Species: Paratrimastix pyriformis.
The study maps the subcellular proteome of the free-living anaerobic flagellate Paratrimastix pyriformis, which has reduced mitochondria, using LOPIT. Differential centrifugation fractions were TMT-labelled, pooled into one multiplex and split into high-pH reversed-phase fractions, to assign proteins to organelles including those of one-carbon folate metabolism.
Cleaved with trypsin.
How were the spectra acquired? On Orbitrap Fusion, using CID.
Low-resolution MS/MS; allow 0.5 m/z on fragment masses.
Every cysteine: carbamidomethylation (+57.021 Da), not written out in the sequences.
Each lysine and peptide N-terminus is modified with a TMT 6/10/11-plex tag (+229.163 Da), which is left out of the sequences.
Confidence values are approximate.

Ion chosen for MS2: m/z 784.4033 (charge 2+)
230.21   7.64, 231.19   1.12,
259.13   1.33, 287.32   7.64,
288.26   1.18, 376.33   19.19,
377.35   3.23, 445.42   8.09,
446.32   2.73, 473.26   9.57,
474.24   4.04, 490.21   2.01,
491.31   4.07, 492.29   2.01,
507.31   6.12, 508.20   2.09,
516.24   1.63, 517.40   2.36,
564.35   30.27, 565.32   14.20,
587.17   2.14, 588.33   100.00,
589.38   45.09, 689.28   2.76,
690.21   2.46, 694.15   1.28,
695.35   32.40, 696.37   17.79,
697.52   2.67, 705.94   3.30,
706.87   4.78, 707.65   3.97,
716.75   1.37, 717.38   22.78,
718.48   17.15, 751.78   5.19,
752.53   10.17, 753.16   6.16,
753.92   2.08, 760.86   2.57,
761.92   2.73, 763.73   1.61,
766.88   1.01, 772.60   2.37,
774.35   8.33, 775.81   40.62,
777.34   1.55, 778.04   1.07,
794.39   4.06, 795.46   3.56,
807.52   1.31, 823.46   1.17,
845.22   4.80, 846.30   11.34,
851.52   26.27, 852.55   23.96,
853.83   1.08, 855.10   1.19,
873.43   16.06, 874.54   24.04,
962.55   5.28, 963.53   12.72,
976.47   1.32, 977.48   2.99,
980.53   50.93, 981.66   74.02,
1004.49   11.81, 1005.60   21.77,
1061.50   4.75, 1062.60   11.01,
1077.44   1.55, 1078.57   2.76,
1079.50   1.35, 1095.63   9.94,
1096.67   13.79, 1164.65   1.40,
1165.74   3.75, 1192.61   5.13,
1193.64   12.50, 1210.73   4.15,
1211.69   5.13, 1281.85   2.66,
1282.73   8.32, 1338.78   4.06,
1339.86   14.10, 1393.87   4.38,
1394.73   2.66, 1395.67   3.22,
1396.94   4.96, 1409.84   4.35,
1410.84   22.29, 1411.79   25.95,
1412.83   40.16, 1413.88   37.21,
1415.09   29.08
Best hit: GWDEGVMGMK
Conf.: high
Molecular formula: C63[13C]8H112N14[15N]2O19S2
Calculated mass: 1566.7940 Da
Precursor error: -1.3 ppm
Cleavages seen: 9 of 9
Observed mass: 1566.792 Da
Residues whose order the peaks leave open: none
Annotation: {"376.33": "y1", "507.31": "y2", "564.35": "y3", "695.35": "y4", "794.39": "y5", "851.52": "y6", "980.53": "y7", "1095.63": "y8", "287.32": "b1", "473.26": "b2", "588.33": "b3", "717.38": "b4", "774.35": "b5", "873.43": "b6", "1004.49": "b7", "1061.50": "b8", "1192.61": "b9", "490.21": "y2-NH3", "962.55": "y7-H2O", "963.53": "y7-NH3", "1078.57": "y8-NH3", "445.42": "a2", "689.28": "a4", "775.81": "parent-H2O^2", "377.35": "y1 iso1", "474.24": "b2 iso1", "508.20": "y2 iso1", "565.32": "y3 iso1", "589.38": "b3 iso1", "696.37": "y4 iso1", "1079.50": "y8-NH3 iso1"}